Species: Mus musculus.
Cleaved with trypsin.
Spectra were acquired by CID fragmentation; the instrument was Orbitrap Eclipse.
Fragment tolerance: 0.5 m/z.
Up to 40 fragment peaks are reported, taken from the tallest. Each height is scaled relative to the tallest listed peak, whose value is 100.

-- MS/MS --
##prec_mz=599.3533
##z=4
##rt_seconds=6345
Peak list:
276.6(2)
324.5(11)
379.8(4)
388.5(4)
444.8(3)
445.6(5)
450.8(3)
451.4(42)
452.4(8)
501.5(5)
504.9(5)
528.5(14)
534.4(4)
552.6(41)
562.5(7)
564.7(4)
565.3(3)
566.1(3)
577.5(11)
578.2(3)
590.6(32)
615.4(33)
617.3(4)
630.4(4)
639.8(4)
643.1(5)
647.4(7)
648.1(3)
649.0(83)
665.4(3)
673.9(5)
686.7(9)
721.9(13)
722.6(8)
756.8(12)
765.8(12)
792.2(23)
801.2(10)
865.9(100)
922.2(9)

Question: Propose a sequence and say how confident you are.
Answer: [TMTpro]-IAVYHLQELASAELTK[TMTpro] - 0.99

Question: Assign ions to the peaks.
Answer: b13²⁺ or y5 at 865.9 | y1 at 451.4 | y2 at 552.6 | b12-H2O²⁺ at 792.2 | b10²⁺ at 721.9 | b11²⁺ at 765.8 | b11-H2O²⁺ at 756.8 | b12²⁺ at 801.2 | b9²⁺ at 686.7 | b14²⁺ at 922.2 | y1 isotope at 452.4 | b6²⁺ at 501.5 | y2-H2O at 534.4

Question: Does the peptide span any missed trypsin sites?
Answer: Zero missed sites.

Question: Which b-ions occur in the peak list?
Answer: b6, b9, b10, b11, b12 and b14.

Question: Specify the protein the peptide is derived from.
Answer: Zinc finger protein 512 (Znf512, Q69Z99), residues 347 to 362; it is shared, with other genes numbering 1.

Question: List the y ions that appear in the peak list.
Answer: y1 and y2.